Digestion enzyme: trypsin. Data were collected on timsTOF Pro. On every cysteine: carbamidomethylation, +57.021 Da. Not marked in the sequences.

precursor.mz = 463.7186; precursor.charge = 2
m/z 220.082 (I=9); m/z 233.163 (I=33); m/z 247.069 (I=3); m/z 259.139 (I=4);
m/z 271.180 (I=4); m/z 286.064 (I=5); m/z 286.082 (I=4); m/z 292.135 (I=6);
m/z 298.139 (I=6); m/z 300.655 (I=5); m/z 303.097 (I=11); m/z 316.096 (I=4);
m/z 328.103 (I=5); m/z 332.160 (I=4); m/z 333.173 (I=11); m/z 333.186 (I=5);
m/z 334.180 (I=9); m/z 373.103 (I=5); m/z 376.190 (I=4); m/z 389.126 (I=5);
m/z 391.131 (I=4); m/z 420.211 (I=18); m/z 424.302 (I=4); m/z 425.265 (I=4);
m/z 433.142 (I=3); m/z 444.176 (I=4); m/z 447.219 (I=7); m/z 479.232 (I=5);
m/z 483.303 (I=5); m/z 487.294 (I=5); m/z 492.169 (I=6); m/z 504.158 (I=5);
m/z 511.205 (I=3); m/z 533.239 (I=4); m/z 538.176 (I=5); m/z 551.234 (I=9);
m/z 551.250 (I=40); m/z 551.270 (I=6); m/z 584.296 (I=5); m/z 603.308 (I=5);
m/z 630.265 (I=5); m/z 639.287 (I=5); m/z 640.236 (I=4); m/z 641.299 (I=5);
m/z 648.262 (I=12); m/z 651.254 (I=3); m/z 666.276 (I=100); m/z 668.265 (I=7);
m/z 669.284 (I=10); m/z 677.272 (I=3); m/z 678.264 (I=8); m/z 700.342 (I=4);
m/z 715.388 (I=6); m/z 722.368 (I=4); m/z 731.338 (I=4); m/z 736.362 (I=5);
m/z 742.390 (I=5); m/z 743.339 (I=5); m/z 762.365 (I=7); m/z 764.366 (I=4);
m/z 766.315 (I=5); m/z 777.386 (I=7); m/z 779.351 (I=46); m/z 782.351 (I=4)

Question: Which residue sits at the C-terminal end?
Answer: K, that is, lysine.

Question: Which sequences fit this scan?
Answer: FLDMSGEK
Confidence: secure, 99%

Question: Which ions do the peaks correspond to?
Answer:
- 233.163: a2
- 333.173: y3
- 376.190: b3
- 391.131: int. DMSG
- 420.211: y4
- 533.239: y5-H2O
- 551.250: y5
- 648.262: y6-H2O
- 666.276: y6
- 779.351: y7

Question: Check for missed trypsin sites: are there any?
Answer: Count: 0.